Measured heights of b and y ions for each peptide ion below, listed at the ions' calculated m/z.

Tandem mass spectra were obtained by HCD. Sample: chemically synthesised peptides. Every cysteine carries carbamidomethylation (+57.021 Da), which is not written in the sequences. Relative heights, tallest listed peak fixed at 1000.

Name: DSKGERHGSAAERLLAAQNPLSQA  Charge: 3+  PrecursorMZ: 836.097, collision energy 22
(218.114, 270) [y2]
(305.146, 323) [y3]
(515.282, 348) [y5]
(629.325, 64) [y6]
(691.332, 47) [b13²⁺]
(747.874, 37) [b14²⁺]
(757.384, 29) [y7]
(804.416, 211) [b15²⁺]
(828.421, 61) [y8]
(839.935, 179) [b16²⁺]
(875.453, 101) [b17²⁺]
(899.458, 46) [y9]
(939.482, 255) [b18²⁺]
(996.504, 1000) [b19²⁺]
(1088.565, 34) [y21²⁺]
(1101.572, 546) [b21²⁺]
(1145.088, 257) [b22²⁺]